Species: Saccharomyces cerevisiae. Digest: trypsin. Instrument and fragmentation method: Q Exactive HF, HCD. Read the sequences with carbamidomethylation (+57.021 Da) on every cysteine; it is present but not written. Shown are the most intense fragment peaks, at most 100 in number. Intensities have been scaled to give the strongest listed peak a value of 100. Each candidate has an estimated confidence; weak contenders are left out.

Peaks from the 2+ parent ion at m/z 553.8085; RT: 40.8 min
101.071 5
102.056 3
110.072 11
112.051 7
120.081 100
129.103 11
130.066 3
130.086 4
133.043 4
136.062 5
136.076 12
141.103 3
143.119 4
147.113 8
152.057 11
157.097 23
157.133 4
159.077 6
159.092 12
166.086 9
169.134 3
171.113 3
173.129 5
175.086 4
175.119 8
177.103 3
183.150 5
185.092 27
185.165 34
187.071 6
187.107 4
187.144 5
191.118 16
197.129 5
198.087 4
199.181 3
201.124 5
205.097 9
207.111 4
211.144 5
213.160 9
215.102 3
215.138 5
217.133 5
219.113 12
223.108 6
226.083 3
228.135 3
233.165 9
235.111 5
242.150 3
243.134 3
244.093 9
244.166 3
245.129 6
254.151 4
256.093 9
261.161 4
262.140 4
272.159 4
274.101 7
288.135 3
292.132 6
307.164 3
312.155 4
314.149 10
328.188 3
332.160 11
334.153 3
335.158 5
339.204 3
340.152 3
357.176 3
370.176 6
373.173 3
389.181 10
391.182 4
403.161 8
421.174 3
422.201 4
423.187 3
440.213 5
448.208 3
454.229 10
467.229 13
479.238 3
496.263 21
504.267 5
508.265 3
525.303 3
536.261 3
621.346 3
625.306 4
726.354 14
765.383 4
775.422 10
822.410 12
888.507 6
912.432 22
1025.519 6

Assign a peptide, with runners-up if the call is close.
FAIGTIIEDK
Confidence: confident

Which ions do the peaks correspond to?
y1 = 147.113, y2 = 262.140, y3 = 391.182, y4 = 504.267, y7 = 775.422, y8 = 888.507, b2 = 219.113, y1-H2O = 129.103, y1-NH3 = 130.086, y3-H2O = 373.173, a2 = 191.118, int AIG = 242.150, int IGT-H2O = 254.151, int IGT = 272.159, imm E = 102.056, imm F = 120.081
Apparently also in the isolation window: LVDASFIWTEPHSR, charge 3, m/z 553.28; its peaks: y1 = 175.119, b2 = 213.160, b3 = 328.188, y4 = 496.263, y5 = 625.306, y6 = 726.354, y7 = 912.432, y8 = 1025.519